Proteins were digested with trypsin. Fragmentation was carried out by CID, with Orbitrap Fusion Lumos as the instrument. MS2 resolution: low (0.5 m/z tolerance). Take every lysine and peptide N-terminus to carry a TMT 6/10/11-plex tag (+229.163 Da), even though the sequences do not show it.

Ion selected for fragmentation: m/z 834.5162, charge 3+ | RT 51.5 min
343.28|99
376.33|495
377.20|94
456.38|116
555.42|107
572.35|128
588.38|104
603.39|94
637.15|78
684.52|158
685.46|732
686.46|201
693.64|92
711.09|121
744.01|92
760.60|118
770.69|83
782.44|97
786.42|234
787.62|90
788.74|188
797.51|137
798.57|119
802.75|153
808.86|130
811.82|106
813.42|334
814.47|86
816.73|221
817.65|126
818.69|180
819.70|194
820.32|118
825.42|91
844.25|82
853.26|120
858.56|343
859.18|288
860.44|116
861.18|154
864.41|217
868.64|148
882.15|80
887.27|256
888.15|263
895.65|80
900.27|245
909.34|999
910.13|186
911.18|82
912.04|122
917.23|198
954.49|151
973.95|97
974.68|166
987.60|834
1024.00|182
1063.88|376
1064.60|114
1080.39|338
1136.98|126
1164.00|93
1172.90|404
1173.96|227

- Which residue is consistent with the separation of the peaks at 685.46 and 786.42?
  Observed 100.96, residue mass 101.05, matched to threonine (T).

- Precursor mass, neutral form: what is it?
  2500.527 Da [(m/z − 1.00728) × 3].

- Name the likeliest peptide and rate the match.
  1. ILVELATFLEKTPPDK, 99%

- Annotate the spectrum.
  - b1, 343.28
- y1, 376.33
- y1 isotope, 377.20
- b2, 456.38
- b3, 555.42
- y3, 588.38
- y7^2+, 637.15
- b4, 684.52
- y4, 685.46
- y4 isotope, 686.46
- y8^2+, 693.64
- y5, 786.42
- b5, 797.51
- y11^2+, 853.26
- b11^2+, 858.56
- b6, 868.64
- b12^2+, 909.34
- y13^2+, 973.95
- y14^2+, 1024.00
- b15^2+, 1063.88
- y15^2+, 1080.39

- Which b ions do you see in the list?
  b1, b2, b3, b4, b5, b6, b11, b12 and b15.

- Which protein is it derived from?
  Myoferlin (MYOF, Q9NZM1), residues 537 to 552.